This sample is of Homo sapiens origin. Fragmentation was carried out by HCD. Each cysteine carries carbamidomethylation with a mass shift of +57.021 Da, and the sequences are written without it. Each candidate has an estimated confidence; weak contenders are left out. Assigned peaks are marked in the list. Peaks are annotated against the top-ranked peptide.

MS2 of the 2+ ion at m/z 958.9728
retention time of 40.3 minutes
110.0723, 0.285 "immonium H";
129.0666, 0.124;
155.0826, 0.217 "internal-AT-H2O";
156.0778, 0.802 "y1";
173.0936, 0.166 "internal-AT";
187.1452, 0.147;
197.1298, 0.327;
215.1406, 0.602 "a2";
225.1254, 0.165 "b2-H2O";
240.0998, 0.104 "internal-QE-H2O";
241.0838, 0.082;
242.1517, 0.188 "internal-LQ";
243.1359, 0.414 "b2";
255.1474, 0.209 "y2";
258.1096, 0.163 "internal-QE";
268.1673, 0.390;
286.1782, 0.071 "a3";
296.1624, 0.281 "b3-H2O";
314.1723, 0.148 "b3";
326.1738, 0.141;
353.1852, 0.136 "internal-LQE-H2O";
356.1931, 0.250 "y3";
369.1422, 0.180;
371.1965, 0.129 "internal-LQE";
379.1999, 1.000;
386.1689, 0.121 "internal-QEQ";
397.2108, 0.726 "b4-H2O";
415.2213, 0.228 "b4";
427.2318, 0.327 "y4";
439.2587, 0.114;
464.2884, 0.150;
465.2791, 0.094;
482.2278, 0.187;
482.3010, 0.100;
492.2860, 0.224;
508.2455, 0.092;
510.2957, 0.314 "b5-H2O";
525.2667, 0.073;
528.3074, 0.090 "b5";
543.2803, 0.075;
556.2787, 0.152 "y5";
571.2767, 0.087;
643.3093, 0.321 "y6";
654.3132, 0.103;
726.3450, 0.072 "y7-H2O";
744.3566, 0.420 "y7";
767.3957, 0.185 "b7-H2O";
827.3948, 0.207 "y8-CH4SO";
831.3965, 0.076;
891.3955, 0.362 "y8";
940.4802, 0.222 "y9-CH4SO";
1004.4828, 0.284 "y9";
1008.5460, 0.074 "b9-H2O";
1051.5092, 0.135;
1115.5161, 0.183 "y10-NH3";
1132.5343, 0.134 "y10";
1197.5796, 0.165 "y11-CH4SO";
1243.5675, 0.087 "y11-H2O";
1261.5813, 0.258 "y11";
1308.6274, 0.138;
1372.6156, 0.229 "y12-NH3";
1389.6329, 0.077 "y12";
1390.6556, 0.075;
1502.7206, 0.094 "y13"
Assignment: EIATLQEQLM[Oxidation]TSEATVH - confident, 99%
Mods: oxidation on M10 | Chemical formula: C80H133N21O31S | Calculated monoisotopic mass: 1915.9197 Da | Mass error: +5.9 ppm | Cleavages seen: 15 of 16 | Measured neutral mass: 1915.931 Da | Residues the ladder does not order: E1-I2